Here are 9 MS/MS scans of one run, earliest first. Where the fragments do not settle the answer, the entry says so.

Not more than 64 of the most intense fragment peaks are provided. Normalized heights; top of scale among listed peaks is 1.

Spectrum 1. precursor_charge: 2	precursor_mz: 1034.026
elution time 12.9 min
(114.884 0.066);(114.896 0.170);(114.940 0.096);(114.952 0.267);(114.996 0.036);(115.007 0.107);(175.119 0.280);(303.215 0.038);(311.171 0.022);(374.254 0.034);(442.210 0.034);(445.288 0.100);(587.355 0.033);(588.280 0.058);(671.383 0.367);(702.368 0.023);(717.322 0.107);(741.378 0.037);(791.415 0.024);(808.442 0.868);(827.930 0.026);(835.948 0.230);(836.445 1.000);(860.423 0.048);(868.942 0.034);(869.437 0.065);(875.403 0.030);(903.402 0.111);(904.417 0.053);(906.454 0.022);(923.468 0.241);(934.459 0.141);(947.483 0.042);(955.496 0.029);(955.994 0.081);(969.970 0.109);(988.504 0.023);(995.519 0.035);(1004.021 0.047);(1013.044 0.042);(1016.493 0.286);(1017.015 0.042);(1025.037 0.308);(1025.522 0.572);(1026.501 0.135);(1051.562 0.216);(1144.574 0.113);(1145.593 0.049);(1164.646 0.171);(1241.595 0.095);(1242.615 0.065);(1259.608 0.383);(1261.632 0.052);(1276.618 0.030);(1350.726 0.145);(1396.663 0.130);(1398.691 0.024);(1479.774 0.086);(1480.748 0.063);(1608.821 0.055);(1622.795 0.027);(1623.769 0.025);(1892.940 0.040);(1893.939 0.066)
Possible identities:
1) KAMQEEWLKDHPEAAKR (99%)
Intensity explained: 60%
Fragment annotation: 175.119 y1 | 303.215 y2 | 374.254 y3 | 445.288 y4 | 671.383 y6 | 808.442 y7 | 923.468 y8 | 1051.562 y9 | 1164.646 y10 | 1350.726 y11 | 1479.774 y12 | 1608.821 y13 | 868.942 y14^2 | 934.459 y15^2 | 969.970 y16^2 | 588.280 b5 | 717.322 b6 | 903.402 b7 | 1016.493 b8 | 1144.574 b9 | 1259.608 b10 | 1396.663 b11 | 1892.940 b16 | 791.415 y7-NH3 | 860.423 y14-NH3^2 | 442.210 b4-NH3 | 1241.595 b10-H2O | 875.403 a7 | 1025.522 parent-NH3^2 | 869.437 y14^2+i | 1893.939 b16+i

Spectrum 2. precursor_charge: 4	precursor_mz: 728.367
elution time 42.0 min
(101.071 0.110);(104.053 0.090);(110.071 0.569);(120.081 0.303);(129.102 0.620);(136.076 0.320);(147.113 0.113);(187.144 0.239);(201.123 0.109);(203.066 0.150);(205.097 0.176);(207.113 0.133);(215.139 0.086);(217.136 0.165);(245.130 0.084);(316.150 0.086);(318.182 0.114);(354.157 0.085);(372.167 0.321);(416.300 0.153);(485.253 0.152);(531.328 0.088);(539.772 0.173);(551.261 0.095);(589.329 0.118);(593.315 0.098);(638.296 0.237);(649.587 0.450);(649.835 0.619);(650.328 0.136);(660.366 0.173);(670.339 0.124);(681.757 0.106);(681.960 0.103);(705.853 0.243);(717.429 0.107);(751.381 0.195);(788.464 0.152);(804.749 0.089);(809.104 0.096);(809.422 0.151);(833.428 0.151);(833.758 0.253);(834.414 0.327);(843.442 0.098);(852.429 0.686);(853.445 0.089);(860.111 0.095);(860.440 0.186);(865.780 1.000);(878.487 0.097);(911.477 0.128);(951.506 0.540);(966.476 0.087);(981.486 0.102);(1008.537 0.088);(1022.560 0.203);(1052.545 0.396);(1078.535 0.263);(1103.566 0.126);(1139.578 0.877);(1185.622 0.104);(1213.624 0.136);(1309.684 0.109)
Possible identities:
1) SDIPSNEQIRTALDNAYAYAKTVQGGK (90%)
Intensity explained: 34%
Fragment annotation: 147.113 y1 | 589.329 y6 | 717.429 y7 | 788.464 y8 | 1022.560 y10 | 1185.622 y11 | 593.315 y11^2 | 833.428 y23^3 | 865.780 y24^3 | 649.587 y24^4 | 203.066 b2 | 316.150 b3 | 129.102 y1-H2O | 101.071 immonium Q | 136.076 immonium Y | 649.835 y24^4+i | 833.758 y23^3+i
Probable co-eluting peptide: FGISTVTISSWMK [z=2] - 205.097 b2 | 318.182 b3 | 551.261 y4 | 638.296 y5 | 751.381 y6 | 852.429 y7 | 1052.545 y9 | 1139.578 y10 | 1309.684 y12

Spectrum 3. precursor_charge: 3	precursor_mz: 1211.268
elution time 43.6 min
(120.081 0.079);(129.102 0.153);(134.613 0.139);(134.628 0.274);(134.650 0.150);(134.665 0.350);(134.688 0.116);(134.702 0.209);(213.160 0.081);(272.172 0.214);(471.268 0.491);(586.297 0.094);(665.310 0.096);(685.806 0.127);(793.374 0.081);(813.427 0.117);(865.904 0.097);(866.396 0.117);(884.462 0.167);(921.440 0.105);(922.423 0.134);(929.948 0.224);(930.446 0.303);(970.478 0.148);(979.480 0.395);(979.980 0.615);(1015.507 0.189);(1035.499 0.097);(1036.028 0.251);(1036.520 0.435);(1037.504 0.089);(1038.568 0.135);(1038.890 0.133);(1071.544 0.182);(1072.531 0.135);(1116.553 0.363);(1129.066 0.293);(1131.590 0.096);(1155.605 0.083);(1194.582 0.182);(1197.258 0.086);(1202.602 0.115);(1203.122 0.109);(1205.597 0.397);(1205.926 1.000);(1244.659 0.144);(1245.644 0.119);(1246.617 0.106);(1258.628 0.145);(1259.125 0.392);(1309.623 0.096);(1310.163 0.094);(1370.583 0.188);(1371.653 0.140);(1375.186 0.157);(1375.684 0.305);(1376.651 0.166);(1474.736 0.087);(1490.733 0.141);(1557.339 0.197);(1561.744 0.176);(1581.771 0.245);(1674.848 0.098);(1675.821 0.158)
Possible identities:
1) GRENAHQELGYDVFNKVIADMKTMAQVDQAPR (99%)
Intensity explained: 64%
Fragment annotation: 272.172 y2 | 471.268 y4 | 586.297 y5 | 813.427 y7 | 884.462 y8 | 1015.507 y9 | 1116.553 y10 | 1244.659 y11 | 1375.684 y12 | 1490.733 y13 | 1561.744 y14 | 1674.848 y15 | 1131.590 y20^2 | 665.310 b6 | 793.374 b7 | 922.423 b8 | 1035.499 b9 | 685.806 b12^2 | 865.904 b15^2 | 929.948 b16^2 | 979.480 b17^2 | 1036.028 b18^2 | 1071.544 b19^2 | 1129.066 b20^2 | 1194.582 b21^2 | 1258.628 b22^2 | 921.440 b16-NH3^2 | 970.478 b17-H2O^2 | 1205.597 parent-NH3^3 | 213.160 VI internal | 120.081 immonium F | 930.446 b16^2+i | 979.980 b17^2+i | 1205.926 parent-NH3^3+i | 1259.125 b22^2+i

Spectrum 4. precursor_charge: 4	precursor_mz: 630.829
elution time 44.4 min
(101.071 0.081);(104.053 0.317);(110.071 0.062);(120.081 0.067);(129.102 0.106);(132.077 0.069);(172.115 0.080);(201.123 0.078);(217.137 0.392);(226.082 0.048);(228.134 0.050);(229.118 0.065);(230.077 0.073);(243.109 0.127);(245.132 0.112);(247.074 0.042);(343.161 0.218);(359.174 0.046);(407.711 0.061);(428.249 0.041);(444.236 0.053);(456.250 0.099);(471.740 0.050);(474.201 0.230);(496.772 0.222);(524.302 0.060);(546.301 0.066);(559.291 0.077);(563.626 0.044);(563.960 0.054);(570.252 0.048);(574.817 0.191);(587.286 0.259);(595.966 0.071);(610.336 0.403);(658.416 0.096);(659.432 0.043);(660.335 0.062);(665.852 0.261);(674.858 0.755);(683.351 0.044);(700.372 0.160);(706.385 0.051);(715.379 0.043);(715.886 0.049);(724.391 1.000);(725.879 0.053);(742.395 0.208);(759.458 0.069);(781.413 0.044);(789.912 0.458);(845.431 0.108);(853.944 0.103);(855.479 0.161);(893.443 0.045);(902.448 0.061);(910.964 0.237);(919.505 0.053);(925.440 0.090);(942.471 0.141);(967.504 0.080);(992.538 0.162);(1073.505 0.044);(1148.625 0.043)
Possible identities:
1) MINDLINQMVEAGVHLGH[Oxidation]QTRK (99%)
Intensity explained: 82%
Fragment annotation: 742.395 y6 | 855.479 y7 | 992.538 y8 | 496.772 y8^2 | 546.301 y9^2 | 1148.625 y10 | 574.817 y10^2 | 610.336 y11^2 | 674.858 y12^2 | 724.391 y13^2 | 789.912 y14^2 | 853.944 y15^2 | 910.964 y16^2 | 967.504 y17^2 | 245.132 b2 | 359.174 b3 | 474.201 b4 | 587.286 b5 | 700.372 b6 | 942.471 b8 | 1073.505 b9 | 129.102 y1-H2O | 665.852 y12-H2O^2 | 845.431 y15-NH3^2 | 902.448 y16-NH3^2 | 925.440 b8-NH3 | 217.137 a2 | 559.291 a5 | 201.123 DL-CO internal | 228.134 IN internal | 229.118 DL internal | 230.077 ND internal | 243.109 NQ internal | 343.161 IND internal | 101.071 immonium Q | 104.053 immonium M | 110.071 immonium H

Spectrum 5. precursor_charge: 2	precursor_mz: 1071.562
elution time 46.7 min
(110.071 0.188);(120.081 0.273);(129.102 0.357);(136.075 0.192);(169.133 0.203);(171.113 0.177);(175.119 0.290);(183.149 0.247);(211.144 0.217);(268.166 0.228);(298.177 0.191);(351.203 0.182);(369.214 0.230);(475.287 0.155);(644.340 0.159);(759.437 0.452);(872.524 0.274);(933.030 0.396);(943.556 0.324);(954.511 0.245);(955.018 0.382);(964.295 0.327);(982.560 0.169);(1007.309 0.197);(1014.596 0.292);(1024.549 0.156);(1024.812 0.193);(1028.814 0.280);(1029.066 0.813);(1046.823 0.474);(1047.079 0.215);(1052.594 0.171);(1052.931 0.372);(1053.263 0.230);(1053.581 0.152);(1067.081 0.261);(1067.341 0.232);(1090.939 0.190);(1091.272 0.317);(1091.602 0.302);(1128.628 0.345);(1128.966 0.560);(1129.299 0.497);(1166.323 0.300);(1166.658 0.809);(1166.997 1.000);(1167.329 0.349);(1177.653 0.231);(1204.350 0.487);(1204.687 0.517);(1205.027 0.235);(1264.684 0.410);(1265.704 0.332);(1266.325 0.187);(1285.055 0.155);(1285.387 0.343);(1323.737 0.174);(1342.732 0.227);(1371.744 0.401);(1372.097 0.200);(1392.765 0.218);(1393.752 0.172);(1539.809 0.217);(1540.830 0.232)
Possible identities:
1) YAPLSAFQSYAALGNLTNLK (99%)
Intensity explained: 21%
Fragment annotation: 475.287 y4 | 759.437 y7 | 872.524 y8 | 943.556 y9 | 1014.596 y10 | 1177.653 y11 | 1264.684 y12 | 1392.765 y13 | 1539.809 y14 | 954.511 y18^2 | 129.102 y1-H2O | 120.081 immonium F | 136.075 immonium Y | 955.018 y18^2+i

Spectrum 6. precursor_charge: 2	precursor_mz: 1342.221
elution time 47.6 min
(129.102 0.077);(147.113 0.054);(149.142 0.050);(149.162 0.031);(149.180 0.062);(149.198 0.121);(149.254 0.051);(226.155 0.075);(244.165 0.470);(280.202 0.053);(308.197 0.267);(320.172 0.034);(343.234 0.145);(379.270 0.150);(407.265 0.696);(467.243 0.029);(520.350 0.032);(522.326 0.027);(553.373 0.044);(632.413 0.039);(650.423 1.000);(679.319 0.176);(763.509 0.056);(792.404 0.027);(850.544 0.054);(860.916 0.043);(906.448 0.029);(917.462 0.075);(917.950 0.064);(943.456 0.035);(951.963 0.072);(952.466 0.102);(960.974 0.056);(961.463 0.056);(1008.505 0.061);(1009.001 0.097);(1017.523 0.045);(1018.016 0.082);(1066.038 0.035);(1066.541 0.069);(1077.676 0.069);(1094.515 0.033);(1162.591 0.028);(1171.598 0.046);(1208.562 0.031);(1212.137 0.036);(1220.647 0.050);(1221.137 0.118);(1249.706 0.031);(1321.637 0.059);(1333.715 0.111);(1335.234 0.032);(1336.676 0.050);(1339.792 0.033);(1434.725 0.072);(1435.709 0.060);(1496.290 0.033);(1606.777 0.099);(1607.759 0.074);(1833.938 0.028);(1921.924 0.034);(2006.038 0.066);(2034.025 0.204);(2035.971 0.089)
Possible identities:
1) YRFPDINGMNLLGDNISLPPIVPK (99%)
Intensity explained: 76%
Fragment annotation: 147.113 y1 | 244.165 y2 | 343.234 y3 | 553.373 y5 | 650.423 y6 | 763.509 y7 | 850.544 y8 | 1077.676 y10 | 1249.706 y12 | 320.172 b2 | 467.243 b3 | 679.319 b5 | 792.404 b6 | 906.448 b7 | 1094.515 b9 | 1208.562 b10 | 1321.637 b11 | 1434.725 b12 | 1606.777 b14 | 860.916 b15^2 | 917.462 b16^2 | 960.974 b17^2 | 2034.025 b18 | 1017.523 b18^2 | 1066.038 b19^2 | 1220.647 b22^2 | 129.102 y1-H2O | 226.155 y2-H2O | 951.963 b17-H2O^2 | 952.466 b17-NH3^2 | 1008.505 b18-H2O^2 | 1009.001 b18-NH3^2 | 1162.591 b21-NH3^2 | 1212.137 b22-NH3^2 | 1333.715 parent-NH3^2 | 308.197 LPP internal | 407.265 PPIV internal | 1066.541 b19^2+i

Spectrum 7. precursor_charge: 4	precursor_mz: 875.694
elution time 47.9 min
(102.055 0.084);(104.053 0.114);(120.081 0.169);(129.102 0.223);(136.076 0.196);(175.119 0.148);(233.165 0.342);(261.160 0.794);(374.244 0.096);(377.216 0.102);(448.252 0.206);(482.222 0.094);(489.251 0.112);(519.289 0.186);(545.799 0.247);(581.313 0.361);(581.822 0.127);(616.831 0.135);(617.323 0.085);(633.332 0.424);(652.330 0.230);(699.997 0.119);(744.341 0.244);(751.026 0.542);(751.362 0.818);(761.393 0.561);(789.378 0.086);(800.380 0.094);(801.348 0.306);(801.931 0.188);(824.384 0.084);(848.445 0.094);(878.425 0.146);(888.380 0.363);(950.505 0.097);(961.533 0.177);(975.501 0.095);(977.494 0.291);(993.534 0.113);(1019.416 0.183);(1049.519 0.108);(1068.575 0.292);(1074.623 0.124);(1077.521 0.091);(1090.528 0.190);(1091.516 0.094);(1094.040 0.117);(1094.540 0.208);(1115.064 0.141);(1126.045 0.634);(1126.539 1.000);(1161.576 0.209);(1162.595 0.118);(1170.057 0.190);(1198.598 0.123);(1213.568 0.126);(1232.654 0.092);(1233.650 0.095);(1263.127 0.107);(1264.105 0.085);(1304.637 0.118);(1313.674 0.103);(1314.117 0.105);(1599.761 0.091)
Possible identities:
1) GKLLDAYSLLSPYSQRLDDMEETLQNAATTR (90%)
Intensity explained: 23%
Fragment annotation: 175.119 y1 | 377.216 y3 | 448.252 y4 | 519.289 y5 | 633.332 y6 | 761.393 y7 | 1170.057 y20^2 | 1213.568 y21^2 | 848.445 b8 | 961.533 b9 | 1074.623 b10 | 1198.598 b21^2 | 1263.127 b22^2 | 1304.637 b23-H2O^2 | 102.055 immonium E | 104.053 immonium M | 136.076 immonium Y

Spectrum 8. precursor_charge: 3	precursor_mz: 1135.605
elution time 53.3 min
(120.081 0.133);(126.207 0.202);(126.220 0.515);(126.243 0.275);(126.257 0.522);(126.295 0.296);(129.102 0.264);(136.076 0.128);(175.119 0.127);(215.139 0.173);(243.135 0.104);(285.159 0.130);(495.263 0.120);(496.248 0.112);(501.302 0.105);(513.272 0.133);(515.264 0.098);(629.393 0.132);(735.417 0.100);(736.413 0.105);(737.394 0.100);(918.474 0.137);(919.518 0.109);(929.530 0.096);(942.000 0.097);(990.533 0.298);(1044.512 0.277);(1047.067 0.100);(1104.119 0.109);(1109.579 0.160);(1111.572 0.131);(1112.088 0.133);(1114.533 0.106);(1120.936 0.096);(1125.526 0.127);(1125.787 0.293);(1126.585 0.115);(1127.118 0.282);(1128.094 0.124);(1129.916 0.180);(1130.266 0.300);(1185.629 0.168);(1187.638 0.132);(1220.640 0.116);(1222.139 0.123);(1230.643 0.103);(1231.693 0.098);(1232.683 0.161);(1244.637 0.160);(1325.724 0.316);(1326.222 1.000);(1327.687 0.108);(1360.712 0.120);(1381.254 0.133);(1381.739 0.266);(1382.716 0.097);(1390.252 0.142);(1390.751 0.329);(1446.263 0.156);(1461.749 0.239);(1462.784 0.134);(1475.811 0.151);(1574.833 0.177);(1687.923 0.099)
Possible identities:
1) AGRTETYILPSWICRELVEGVLPQVQQYR (60%)
2) something unlisted (40%)
Fragment annotation: 175.119 y1 | 918.474 y7 | 1187.638 y10 | 515.264 b5 | 1109.579 b19^2 | 1461.749 b26-NH3^2 | 1129.916 parent-NH3^3 | 136.076 immonium Y

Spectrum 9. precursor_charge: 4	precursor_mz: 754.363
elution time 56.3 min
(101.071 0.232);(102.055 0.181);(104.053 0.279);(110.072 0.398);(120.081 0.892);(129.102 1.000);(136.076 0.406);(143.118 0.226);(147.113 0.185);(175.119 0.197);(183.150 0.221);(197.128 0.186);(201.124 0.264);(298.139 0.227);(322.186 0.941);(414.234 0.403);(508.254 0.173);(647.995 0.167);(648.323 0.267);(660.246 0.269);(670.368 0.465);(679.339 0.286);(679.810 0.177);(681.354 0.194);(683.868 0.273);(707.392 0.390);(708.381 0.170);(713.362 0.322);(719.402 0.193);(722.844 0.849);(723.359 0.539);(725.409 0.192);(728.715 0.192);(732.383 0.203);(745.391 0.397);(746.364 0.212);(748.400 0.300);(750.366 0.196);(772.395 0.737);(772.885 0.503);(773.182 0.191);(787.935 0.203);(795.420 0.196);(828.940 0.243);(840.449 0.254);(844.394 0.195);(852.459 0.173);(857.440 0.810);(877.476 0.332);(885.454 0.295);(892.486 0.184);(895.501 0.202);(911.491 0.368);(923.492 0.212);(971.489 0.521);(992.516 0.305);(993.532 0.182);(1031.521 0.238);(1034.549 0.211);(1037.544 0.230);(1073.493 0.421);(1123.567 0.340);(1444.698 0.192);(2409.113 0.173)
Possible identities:
1) DKVAPMAMNDPMGIVSSFMDAVAKADFR (99%)
Intensity explained: 45%
Fragment annotation: 175.119 y1 | 322.186 y2 | 508.254 y4 | 707.392 y6 | 877.476 y8 | 992.516 y9 | 1123.567 y10 | 679.339 y12^2 | 1444.698 y13 | 722.844 y13^2 | 772.395 y14^2 | 828.940 y15^2 | 857.440 y16^2 | 971.489 y18^2 | 647.995 y18^3 | 414.234 b4 | 713.362 b7 | 844.394 b8 | 1073.493 b10 | 679.810 b13^2 | 104.053 immonium M | 120.081 immonium F

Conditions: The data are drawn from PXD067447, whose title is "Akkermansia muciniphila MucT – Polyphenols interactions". Sampled organism(s): Akkermansia muciniphila ATCC BAA-835. Sample details: strain: MucT (ATCC BAA-835); material: cells; medium: basal medium; treatment: vehicle control; time: 21 h. Proteins were cut into peptides with trypsin. Fragmentation was carried out by HCD, with Orbitrap Exploris 480 as the instrument.